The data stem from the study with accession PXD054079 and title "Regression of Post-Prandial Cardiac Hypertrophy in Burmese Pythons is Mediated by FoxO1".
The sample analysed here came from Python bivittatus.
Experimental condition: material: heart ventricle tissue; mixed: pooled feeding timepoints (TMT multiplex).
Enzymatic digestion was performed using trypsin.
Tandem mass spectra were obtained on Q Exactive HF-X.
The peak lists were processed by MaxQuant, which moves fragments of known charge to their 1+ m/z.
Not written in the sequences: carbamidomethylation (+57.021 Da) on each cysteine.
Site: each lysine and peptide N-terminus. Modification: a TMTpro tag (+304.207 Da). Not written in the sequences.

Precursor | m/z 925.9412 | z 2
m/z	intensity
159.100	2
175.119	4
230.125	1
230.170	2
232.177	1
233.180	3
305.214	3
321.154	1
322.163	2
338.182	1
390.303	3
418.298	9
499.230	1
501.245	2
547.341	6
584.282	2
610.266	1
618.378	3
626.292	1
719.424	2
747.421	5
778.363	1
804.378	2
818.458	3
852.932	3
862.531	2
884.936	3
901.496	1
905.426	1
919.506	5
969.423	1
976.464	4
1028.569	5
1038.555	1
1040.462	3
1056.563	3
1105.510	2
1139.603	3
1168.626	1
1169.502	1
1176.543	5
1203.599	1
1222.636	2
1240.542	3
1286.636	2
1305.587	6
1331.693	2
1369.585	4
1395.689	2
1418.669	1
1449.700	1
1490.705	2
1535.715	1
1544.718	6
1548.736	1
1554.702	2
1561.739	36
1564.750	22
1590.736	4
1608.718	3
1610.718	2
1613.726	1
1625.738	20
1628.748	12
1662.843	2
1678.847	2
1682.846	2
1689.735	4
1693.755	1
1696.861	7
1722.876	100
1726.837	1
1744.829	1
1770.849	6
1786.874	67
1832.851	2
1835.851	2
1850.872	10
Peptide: LEAEATHM(+15.99)M(+15.99)YYR [highly likely, 90%]
Mods: oxidation on M8 and oxidation on M9; Formula: C74[13C]7H124N18[15N]2O25S2; Calculated mass: 1849.8663 Da; Precursor error: +0.8 ppm; Source protein: NADH dehydrogenase [ubiquinone] 1 beta subcomplex subunit 5, mitochondrial (NDUFB5, A0A9F2NAB5); Protein's organism: Python bivittatus; Neutral mass: 1849.868 Da; Stretches of unproven order: none
Assigned peaks: y1 = 175.119, y2 = 338.182, y3 = 501.245, b1 = 418.298, b2 = 547.341, b3 = 618.378, b4 = 747.421, b5 = 818.458, b6 = 919.506, b7 = 1056.563, b8 = 1203.599, y2-NH3 = 321.154, y4-CH4SO = 584.282, y7-CH4SO = 969.423, y8-CH4SO = 1040.462, y9-CH4SO = 1169.502, y10-CH4SO = 1240.542, y11-CH4SO = 1369.585, b6-H2O = 901.496, b7-H2O = 1038.555, b8-CH4SO = 1139.603, b9-CH4SO = 1286.636, b10-CH4SO = 1449.700, a1 = 390.303, a4 = 719.424, a7 = 1028.569, prec = 1850.872, tag ion = 305.214